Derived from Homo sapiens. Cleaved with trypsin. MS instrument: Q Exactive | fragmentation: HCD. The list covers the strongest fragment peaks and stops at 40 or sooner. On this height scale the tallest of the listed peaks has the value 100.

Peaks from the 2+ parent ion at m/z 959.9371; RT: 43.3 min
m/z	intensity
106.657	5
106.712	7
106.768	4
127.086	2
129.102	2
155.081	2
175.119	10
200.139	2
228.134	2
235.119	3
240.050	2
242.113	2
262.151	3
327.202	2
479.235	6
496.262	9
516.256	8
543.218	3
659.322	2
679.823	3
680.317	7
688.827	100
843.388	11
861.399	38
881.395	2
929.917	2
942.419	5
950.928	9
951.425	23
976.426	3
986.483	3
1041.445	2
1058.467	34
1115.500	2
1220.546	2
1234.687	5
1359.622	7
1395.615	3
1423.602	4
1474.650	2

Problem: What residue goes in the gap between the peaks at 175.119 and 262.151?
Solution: The difference is 87.032, which corresponds to serine (S), residue mass 87.032.

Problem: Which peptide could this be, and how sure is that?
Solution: GPSWDPFRDW[Oxidation]YPHSR (prob. 90%)

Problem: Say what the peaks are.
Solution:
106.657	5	?
106.712	7	?
106.768	4	?
127.086	2	a2
129.102	2	?
155.081	2	b2
175.119	10	y1
200.139	2	?
228.134	2	?
235.119	3	internal PH
240.050	2	?
242.113	2	b3
262.151	3	y2
327.202	2	?
479.235	6	y4-NH3
496.262	9	y4
516.256	8	internal DPFR
543.218	3	b5
659.322	2	y5
679.823	3	y10-H2O(2+)
680.317	7	y10-NH3(2+)
688.827	100	y10(2+)
843.388	11	y6-H2O
861.399	38	y6
881.395	2	internal PFRDW[Oxidation]Y
929.917	2	?
942.419	5	?
950.928	9	prec-H2O(2+)
951.425	23	prec-NH3(2+)
976.426	3	y7
986.483	3	?
1041.445	2	b9-NH3
1058.467	34	b9
1115.500	2	y8-NH3
1220.546	2	?
1234.687	5	?
1359.622	7	y10-NH3
1395.615	3	a11
1423.602	4	b11
1474.650	2	y11-NH3

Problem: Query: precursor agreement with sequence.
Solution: Error in ppm: +2.6 (calculated m/z 959.9346).

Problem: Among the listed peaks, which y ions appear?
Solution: y1, y2, y4, y5, y6, y7 and y10.

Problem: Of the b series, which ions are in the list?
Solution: b2, b3, b5, b9 and b11.

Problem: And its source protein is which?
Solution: Heat shock protein beta-1 (HSPB1, P04792), residues 13 to 27.